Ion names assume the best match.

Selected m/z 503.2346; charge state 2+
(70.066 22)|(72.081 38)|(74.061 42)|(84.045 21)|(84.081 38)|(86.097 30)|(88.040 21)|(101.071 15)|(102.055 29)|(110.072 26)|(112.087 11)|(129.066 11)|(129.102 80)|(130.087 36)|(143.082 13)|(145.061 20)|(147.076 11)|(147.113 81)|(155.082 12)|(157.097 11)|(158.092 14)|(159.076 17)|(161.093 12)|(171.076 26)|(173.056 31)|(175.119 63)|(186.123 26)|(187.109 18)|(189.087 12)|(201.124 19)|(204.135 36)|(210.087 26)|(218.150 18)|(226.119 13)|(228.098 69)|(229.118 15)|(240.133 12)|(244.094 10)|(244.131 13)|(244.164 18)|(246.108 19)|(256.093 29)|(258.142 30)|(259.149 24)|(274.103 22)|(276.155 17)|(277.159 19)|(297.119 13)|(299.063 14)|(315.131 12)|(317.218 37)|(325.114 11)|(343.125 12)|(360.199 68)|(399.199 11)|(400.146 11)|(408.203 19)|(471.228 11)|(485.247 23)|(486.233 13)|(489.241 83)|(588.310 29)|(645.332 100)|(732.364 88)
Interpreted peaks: {"175.119": "y1 +R", "360.199": "y3 +GQ", "489.241": "y4 +E", "588.310": "y5 +V", "645.332": "y6 +G", "732.364": "y7 +S", "173.056": "b2 +DG", "274.103": "b3 +T", "158.092": "y1-NH3", "471.228": "y4-H2O", "408.203": "y8-H2O 2+", "256.093": "b3-H2O", "343.125": "b4-H2O", "400.146": "b5-H2O", "88.040": "a1", "145.061": "a2", "246.108": "a3", "226.119": "int. SGV-H2O", "244.131": "int. SGV", "297.119": "int. EGQ-H2O", "315.131": "int. EGQ", "72.081": "imm. V", "74.061": "imm. T", "84.045": "imm. E-H2O", "101.071": "imm. Q", "102.055": "imm. E", "112.087": "imm. R-NH3"}
Peptide matches:
#1 DGTSGVEGQR, 99%
Modified residues: none; Monoisotopic mass: 1004.4523 Da; Precursor error: +2.3 ppm; Intensity explained: 48%; Bonds covered: 7 of 9; Observed mass: 1004.455 Da; Residues the ladder does not order: D1-G2, G8-Q9

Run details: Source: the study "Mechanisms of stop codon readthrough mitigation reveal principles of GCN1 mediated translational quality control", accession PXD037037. Species listed for the study: Caenorhabditis elegans and Homo sapiens. Digest: trypsin. Fragmentation: HCD; instrument: Q Exactive HF.